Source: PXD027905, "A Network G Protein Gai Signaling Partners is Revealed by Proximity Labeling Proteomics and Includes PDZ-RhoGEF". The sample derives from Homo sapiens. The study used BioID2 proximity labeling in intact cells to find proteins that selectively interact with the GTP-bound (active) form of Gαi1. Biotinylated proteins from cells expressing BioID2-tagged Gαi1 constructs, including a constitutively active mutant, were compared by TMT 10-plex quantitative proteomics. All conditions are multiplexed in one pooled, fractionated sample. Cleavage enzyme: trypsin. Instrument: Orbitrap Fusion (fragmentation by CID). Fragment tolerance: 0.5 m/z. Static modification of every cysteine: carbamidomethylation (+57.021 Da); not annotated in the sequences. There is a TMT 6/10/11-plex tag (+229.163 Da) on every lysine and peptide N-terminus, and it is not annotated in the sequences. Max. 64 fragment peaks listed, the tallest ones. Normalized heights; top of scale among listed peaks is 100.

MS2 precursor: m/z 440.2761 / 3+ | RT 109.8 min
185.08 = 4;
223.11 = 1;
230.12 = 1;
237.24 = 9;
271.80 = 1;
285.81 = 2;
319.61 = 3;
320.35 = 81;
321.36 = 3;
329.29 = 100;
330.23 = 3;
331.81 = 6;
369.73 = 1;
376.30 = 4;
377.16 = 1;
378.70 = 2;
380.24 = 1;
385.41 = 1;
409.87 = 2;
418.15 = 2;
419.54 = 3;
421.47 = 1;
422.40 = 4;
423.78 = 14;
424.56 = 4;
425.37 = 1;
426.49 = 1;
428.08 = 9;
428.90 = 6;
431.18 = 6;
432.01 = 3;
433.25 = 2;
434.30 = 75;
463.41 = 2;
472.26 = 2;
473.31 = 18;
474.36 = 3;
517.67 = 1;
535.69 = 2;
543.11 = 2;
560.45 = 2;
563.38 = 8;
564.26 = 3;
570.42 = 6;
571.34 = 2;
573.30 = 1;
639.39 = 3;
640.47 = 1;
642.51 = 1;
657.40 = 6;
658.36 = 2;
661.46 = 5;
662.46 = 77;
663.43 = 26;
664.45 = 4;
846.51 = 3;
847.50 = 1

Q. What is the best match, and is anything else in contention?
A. FSVVPSPK
Est. probability: 0.99

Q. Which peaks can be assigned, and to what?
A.
- y2 2+, 237.24
- y4-H2O 2+, 320.35
- y4 2+, 329.29
- b4 2+, 331.81
- y1, 376.30
- b6 2+, 423.78
- y6 2+, 428.08
- prec-H2O 3+, 434.30
- y2, 473.31
- y2 M+1, 474.36
- y3, 560.45
- b3, 563.38
- b3 M+1, 564.26
- y4-H2O, 639.39
- y4-H2O M+1, 640.47
- y4, 657.40
- y4 M+1, 658.36
- b4, 662.46
- b4 M+1, 663.43
- b6, 846.51
- b6 M+1, 847.50

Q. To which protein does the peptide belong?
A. Tubulin beta-3 chain (TUBB3, Q13509), residues 167 to 174 (shared; other genes: 3).

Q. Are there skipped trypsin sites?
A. The peptide contains none.

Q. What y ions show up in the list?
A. y1, y2, y3, y4 and y6.

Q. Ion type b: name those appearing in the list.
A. b3, b4 and b6.